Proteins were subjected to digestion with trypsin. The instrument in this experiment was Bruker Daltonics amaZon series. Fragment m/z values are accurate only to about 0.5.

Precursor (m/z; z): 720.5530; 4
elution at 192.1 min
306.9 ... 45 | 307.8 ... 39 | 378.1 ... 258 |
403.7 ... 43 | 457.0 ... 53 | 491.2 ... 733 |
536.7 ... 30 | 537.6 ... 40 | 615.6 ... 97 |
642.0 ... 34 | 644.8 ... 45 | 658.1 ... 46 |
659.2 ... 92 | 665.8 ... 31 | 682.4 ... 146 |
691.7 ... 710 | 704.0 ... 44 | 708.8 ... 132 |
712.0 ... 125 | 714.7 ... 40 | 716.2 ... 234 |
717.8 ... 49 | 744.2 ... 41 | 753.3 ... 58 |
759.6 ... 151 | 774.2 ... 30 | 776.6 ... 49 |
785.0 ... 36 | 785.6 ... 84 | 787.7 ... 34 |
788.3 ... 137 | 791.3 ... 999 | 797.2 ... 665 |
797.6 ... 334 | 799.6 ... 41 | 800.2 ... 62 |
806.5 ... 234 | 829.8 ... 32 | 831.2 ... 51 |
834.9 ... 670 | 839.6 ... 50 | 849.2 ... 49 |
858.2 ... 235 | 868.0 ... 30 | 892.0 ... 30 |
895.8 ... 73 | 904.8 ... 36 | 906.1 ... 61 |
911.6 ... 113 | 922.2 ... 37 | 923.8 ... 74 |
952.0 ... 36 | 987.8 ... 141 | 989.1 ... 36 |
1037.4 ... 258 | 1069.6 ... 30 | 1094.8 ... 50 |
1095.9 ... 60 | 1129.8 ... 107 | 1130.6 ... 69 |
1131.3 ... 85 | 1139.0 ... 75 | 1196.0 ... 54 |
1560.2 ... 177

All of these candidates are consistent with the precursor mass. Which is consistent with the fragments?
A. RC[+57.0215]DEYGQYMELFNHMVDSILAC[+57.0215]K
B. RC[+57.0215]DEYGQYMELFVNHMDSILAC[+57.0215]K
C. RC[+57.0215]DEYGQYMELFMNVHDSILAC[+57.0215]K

Choice A (RC[+57.0215]DEYGQYMELFNHMVDSILAC[+57.0215]K). The counts of b and y ions that match are 24 for A, 21 for B and 20 for C.

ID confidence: almost certain
Fragment assignments: 378.1 [y3], 403.7 [y7²⁺], 491.2 [y4], 536.7 [b8²⁺], 615.6 [b14³⁺], 659.2 [b15³⁺], 691.7 [y6], 708.8 [y12-H2O²⁺], 716.2 [p-H2O⁴⁺], 717.8 [y12²⁺], 759.6 [b18³⁺], 797.2 [b12²⁺ or b19³⁺], 806.5 [y7], 834.9 [b20³⁺], 987.8 [b15²⁺], 1037.4 [b16²⁺], 1069.6 [y18-H2O²⁺], 1129.8 [b18-H2O²⁺ or b18-NH3²⁺]